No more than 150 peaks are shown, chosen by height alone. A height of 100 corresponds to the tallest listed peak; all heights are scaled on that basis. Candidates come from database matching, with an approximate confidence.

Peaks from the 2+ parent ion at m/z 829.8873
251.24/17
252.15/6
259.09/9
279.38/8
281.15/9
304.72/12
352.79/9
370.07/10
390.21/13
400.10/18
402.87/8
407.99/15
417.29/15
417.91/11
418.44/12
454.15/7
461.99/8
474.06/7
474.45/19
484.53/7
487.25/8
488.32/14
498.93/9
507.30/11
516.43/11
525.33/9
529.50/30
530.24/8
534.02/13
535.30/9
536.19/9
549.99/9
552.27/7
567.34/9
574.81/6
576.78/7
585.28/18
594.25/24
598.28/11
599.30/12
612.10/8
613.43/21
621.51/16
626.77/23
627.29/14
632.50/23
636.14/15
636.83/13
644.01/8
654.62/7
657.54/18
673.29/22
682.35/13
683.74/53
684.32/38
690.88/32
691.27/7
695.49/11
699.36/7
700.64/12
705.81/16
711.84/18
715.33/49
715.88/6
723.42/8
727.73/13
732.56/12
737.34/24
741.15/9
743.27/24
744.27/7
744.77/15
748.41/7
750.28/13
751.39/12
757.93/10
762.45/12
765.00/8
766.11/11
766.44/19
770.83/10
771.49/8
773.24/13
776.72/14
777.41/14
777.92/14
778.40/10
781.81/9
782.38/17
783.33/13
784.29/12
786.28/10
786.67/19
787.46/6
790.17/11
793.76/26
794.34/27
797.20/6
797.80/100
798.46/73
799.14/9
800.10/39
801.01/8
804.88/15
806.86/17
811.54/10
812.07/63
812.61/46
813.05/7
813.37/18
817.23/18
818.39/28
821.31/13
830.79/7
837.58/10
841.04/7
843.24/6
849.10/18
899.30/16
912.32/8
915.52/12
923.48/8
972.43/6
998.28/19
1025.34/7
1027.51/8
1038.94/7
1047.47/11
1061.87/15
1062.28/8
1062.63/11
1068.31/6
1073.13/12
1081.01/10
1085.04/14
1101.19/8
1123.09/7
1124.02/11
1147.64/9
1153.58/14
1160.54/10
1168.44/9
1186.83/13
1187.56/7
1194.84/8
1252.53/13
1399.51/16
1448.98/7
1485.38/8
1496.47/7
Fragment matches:
762.45 y6+
576.78 y10++
690.88 y12++
407.99 b3+
507.30 b4+
750.28 b7+
1025.34 b9+
1399.51 b12+
390.21 b3-H2O+
251.24 a2+
Likeliest peptide: YDEVGGEM[+15.9949]KNM[+15.9949]LIK (very likely)
Calculated monoisotopic mass: 1657.7691 Da | Precursor mass error: -5.5 ppm | Intensity explained: 7% | Cleavages seen: 7 of 13 | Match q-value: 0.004 | Source protein: Tr-type G domain-containing protein (AB1Y20_019518, A0AB34JRC3) | Protein's organism: Prymnesium parvum | Neutral mass: 1657.760 Da | Order not fixed by the main ion series: Y1-D2, G5-E7, N10-L12, I13-K14

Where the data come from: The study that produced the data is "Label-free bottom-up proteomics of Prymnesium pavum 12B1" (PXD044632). Sample: Prymnesium parvum. Conditions of this sample: strain: 12B1; material: lyophilized cell pellet; extract: tryptic peptides (urea/SDS lysate). enzyme=trypsin. The peptide ions were fragmented by CID; the mass spectrometer was Orbitrap Fusion. Fragments were measured at unit resolution, so match them within 0.5 m/z.